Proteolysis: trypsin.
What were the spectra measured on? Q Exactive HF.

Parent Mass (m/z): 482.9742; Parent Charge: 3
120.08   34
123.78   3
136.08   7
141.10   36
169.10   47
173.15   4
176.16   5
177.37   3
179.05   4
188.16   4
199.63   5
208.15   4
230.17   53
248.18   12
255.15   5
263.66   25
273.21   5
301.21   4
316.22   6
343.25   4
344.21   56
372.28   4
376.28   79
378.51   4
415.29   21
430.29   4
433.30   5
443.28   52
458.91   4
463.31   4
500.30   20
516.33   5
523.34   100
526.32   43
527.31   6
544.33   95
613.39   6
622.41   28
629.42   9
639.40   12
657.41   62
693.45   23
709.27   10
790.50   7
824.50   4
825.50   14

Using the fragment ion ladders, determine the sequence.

Converting the precursor at m/z 482.9742 (3+) to neutral mass gives 1445.901 Da.

Reading the y ions from the C-terminus, with water plus a proton (19.018) as the start:
y1 376.28: +357.26 = K(+229.16)
y2 523.34: +147.06 = F
y3 622.41: +99.07 = V
y4 693.45: +71.04 = A
y5 790.50: +97.05 = P
MH+ - last y ion: 656.41 = an unassigned stretch

b ladder (N-terminus first), start = proton (1.007):
b1 344.21: +343.20 = N with the terminal +229.16
b2 443.28: +99.07 = V
b3 544.33: +101.05 = T
b4 657.41: +113.08 = L/I
b6 825.50: +168.09 = a gap that may be A + P (this step gives no order)
Step from the last b ion to MH+ less water: 603.40 = an unassigned stretch

Match: (+229.16)-NVTLPAVFK(+229.16), calculated mass 1445.901 Da. The steps do not tell L from I, so the letters chosen there are not shown by the ladders.

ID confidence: 0.99
Labelled peaks: 376.28 -> y1 +K(+229.16), 523.34 -> y2 +F, 622.41 -> y3 +V, 693.45 -> y4 +A, 790.50 -> y5 +P, 344.21 -> b1 +(+229.16)-N, 443.28 -> b2 +V, 544.33 -> b3 +T, 657.41 -> b4 +L, 825.50 -> b6 +PA, 526.32 -> b3-H2O, 527.31 -> b3-NH3, 639.40 -> b4-H2O, 316.22 -> a1, 415.29 -> a2, 516.33 -> a3, 629.42 -> a4, 141.10 -> int(PA-CO), 169.10 -> int(PA), 120.08 -> imm(F), 230.17 -> cleaved tag